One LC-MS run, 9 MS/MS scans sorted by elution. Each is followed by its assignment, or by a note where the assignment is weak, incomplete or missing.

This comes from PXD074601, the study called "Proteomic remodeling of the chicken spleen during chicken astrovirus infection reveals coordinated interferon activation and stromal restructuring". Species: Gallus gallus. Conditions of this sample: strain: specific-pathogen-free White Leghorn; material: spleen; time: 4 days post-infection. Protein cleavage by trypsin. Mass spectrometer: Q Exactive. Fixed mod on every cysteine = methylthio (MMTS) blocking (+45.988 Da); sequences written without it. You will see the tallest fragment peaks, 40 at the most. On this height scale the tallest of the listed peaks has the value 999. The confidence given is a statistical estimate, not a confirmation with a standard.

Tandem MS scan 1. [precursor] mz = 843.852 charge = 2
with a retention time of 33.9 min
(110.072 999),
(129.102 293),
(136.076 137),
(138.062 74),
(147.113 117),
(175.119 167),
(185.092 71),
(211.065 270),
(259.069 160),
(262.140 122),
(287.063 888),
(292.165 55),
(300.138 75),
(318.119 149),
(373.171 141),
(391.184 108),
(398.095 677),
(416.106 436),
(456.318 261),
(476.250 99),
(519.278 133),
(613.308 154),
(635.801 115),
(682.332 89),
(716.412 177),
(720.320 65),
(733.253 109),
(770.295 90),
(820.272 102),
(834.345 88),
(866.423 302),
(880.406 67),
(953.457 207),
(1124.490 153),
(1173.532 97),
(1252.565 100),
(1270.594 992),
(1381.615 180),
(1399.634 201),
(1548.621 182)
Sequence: HCEPGYSPSYKEDK at M+1
Confidence: near certain, 99%
Next best: n/a
Bond coverage: 10 of 13; Measured neutral mass: 1685.689 Da (M+1 peak); Order not shown by the fragments: G5-Y6, P8-Y10
Labelled peaks: 147.113: y1, 262.140: y2, 391.184: y3, 519.278: y4, 866.423: y7, 953.457: y8, 1173.532: y10, 1270.594: y11, 635.801: y11++, 1399.634: y12, 1548.621: y13, 287.063: b2, 416.106: b3, 820.272: b7, 770.295: b13++, 129.102: y1-H2O, 373.171: y3-H2O, 1381.615: y12-H2O, 398.095: b3-H2O, 259.069: a2, 834.345: p-H2O++, 185.092: internal-SP, 292.165: internal-YK, 476.250: internal-PSYK, 720.320: internal-PSYKED, 110.072: imm(H), 136.076: imm(Y)

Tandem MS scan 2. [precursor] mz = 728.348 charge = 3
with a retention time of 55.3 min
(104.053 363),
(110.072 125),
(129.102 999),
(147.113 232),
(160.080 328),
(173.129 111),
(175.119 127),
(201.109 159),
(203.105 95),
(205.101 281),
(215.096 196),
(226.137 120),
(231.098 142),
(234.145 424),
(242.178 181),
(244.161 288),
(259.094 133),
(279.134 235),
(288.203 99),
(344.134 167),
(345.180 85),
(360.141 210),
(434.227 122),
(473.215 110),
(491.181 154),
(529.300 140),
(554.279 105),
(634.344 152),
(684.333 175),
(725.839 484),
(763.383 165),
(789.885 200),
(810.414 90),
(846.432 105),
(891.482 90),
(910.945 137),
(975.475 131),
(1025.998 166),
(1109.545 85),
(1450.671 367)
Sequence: MTEELKPMDTDKESIAESK at M+1
Confidence: near certain, 99%
Next best: n/a
Bond coverage: 13 of 18; Measured neutral mass: 2182.022 Da (M+1 peak); Order not shown by the fragments: P7-D9, T10-D11, S14-I15, A16-E17
Labelled peaks: 147.113: y1, 234.145: y2, 434.227: y4, 634.344: y6, 763.383: y7, 891.482: y8, 554.279: y10++, 1450.671: y13, 725.839: y13++, 789.885: y14++, 846.432: y15++, 910.945: y16++, 975.475: y17++, 1025.998: y18++, 684.333: y18+++, 491.181: b4, 129.102: y1-H2O, 345.180: y3-H2O, 529.300: y5-H2O, 344.134: b3-H2O, 205.101: a2, 231.098: internal-TE, 259.094: internal-EE, 360.141: internal-TEE, 104.053: imm(M)

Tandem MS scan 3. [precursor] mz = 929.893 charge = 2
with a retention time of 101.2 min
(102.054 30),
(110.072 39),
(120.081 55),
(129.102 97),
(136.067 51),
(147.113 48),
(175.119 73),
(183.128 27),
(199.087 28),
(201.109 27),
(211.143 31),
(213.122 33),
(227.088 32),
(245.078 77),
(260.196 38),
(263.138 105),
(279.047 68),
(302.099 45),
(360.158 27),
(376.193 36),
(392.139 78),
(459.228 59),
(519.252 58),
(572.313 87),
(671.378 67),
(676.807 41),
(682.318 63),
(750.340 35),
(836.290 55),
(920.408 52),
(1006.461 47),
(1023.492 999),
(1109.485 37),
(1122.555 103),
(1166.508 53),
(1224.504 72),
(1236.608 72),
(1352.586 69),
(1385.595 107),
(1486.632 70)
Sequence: AN(+0.98)GETCNVPIMYQESR
Confidence: very likely, 90%
Next best: n/a
Bond coverage: 8 of 15; Measured neutral mass: 1857.771 Da; Order not shown by the fragments: A1-E4, P9-M11, Q13-S15
Labelled peaks: 175.119: y1, 519.252: y4, 682.318: y5, 1023.492: y8, 1122.555: y9, 1236.608: y10, 1385.595: y11, 1486.632: y12, 836.290: b8, 1006.461: y8-NH3, 211.143: internal-PI, 302.099: internal-N(+0.98)GE, 102.054: imm(E)

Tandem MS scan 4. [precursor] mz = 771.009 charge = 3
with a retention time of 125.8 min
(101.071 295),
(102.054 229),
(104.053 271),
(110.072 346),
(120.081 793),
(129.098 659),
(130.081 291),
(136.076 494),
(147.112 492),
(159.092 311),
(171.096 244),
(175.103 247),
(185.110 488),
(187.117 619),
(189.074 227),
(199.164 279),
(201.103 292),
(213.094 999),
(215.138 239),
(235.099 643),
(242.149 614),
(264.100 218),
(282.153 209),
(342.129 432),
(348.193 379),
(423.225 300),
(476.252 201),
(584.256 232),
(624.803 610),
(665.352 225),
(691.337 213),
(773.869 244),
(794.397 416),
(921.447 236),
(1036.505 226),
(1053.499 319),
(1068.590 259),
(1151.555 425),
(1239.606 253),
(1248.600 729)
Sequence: TCNPTTSPDVPDELEIEFEK at M+1
Confidence: very likely, 85%
Next best: TCN(+0.98)PTTSPDVPDELEIEFEK [long shot, 5%]
Bond coverage: 7 of 19; Measured neutral mass: 2310.005 Da (M+1 peak); Order not shown by the fragments: T1-V10, E13-L14, I16-E17, F18-E19
Labelled peaks under the best match: 147.112: y1, 423.225: y3, 665.352: y5, 794.397: y6, 1036.505: y8, 1151.555: y9, 1248.600: y10, 624.803: y10++, 342.129: internal-PDE, 584.256: internal-PDELE, 102.054: imm(E), 120.081: imm(F)

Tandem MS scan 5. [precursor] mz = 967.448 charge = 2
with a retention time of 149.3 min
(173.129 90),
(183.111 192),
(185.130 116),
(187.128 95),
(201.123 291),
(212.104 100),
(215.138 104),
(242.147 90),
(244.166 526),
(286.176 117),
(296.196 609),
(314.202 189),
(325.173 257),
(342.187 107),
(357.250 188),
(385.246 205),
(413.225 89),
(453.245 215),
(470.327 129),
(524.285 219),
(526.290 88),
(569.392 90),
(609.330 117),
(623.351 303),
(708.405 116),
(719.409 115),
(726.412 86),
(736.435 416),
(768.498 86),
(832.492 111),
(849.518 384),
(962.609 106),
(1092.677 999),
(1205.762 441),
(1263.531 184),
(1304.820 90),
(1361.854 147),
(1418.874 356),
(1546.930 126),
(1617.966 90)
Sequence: LQWEIPEECQDVIER at M+1
Confidence: toss-up, 40%
Next best: RIHTGEKPYPCPRCGK [long shot, 10%]
Measured neutral mass: 1932.881 Da (M+1 peak)
Labelled peaks under the best match: 1263.531: y10, 242.147: b2

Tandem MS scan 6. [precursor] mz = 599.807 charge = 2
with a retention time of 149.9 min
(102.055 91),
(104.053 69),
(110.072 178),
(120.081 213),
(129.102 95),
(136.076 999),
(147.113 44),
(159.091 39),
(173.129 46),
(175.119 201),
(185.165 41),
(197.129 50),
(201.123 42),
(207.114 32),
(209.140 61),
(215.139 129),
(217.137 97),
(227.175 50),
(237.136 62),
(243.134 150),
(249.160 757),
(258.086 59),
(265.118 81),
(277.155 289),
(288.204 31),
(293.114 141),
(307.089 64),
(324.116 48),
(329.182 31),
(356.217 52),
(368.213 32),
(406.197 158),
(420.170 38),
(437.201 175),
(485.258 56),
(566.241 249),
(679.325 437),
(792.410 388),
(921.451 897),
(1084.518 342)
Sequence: IYEILELCR at M+1
Confidence: near certain, 99%
Next best: n/a
Bond coverage: 8 of 8; Measured neutral mass: 1197.599 Da (M+1 peak); Order not shown by the fragments: none
Labelled peaks: 175.119: y1, 324.116: y2, 437.201: y3, 566.241: y4, 679.325: y5, 792.410: y6, 921.451: y7, 1084.518: y8, 277.155: b2, 406.197: b3, 307.089: y2-NH3, 420.170: y3-NH3, 249.160: a2, 215.139: internal-EI-CO, 227.175: internal-IL, 243.134: internal-EI, 265.118: internal-YE-CO, 293.114: internal-YE, 356.217: internal-EIL, 485.258: internal-EILE, 102.055: imm(E), 136.076: imm(Y)

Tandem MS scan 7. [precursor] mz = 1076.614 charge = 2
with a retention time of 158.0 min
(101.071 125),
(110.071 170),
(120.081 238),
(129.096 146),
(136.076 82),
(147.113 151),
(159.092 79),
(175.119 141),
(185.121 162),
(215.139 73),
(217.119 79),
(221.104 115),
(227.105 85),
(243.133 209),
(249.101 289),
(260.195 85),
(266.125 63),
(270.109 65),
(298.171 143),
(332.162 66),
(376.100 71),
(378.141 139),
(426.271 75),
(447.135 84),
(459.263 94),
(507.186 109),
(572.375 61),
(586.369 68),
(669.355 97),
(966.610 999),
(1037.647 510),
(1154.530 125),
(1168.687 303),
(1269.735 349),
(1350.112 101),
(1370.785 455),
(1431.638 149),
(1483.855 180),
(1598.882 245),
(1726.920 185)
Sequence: LALQKDLN(+0.98)VMAPGLTIQAVR
Confidence: long shot, 35%
Next best: n/a
Measured neutral mass: 2151.213 Da
Labelled peaks: 175.119: y1, 586.369: y5, 1483.855: y14, 1598.882: y15, 1726.920: y16, 426.271: b4, 101.071: imm(Q)

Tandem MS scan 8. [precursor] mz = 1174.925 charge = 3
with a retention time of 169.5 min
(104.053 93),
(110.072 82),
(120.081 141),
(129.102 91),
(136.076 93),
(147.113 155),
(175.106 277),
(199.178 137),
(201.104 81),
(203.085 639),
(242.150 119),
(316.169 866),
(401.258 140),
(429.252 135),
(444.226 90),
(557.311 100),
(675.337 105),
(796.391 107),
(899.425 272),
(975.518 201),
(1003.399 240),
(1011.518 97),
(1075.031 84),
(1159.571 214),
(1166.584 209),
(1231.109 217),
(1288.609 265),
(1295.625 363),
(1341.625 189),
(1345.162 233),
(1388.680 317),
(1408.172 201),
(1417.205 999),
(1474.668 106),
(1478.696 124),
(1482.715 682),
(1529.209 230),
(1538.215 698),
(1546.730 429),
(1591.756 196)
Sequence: MALIQMGSVEEAIQSLIDLHNHDLGENHHLR at M+2
Confidence: very likely, 90%
Next best: n/a
Bond coverage: 14 of 30; Measured neutral mass: 3521.753 Da (M+2 peak); Order not shown by the fragments: M1-A2, A12-D18, N21-D23, L24-R31
Labelled peaks: 975.518: y8, 1341.625: y11, 1478.696: y12, 1591.756: y13, 796.391: y13++, 1166.584: y20++, 1231.109: y21++, 1295.625: y22++, 1345.162: y23++, 1388.680: y24++, 1417.205: y25++, 1482.715: y26++, 1546.730: y27++, 203.085: b2, 316.169: b3, 429.252: b4, 557.311: b5, 1408.172: y25-H2O++, 1538.215: y27-NH3++, 401.258: a4, 242.150: internal-IQ, 104.053: imm(M), 110.072: imm(H)

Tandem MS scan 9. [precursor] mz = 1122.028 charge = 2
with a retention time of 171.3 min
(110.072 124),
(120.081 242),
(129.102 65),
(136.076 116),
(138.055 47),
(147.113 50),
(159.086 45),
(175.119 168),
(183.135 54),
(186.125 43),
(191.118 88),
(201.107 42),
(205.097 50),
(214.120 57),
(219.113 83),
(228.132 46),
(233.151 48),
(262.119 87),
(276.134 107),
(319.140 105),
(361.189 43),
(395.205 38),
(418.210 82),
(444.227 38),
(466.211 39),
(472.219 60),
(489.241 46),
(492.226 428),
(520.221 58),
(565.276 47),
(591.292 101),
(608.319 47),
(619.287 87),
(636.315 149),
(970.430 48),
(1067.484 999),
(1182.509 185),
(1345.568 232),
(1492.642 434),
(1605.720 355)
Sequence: AFGFNVIFYDPYLSDGMER at M+2
Confidence: near certain, 99%
Next best: n/a
Bond coverage: 10 of 18; Measured neutral mass: 2242.041 Da (M+2 peak); Order not shown by the fragments: A1-F2, F4-V6, Y12-D15, G16-E18
Labelled peaks: 175.119: y1, 492.226: y4, 970.430: y8, 1067.484: y9, 1182.509: y10, 1345.568: y11, 1492.642: y12, 1605.720: y13, 219.113: b2, 276.134: b3, 636.315: b6, 520.221: b5-NH3, 619.287: b6-NH3, 191.118: a2, 608.319: a6, 186.125: internal-NV-CO, 205.097: internal-FG, 214.120: internal-NV, 262.119: internal-FN, 319.140: internal-GFN, 361.189: internal-FNV, 418.210: internal-GFNV, 466.211: internal-FGFN, 120.081: imm(F), 136.076: imm(Y)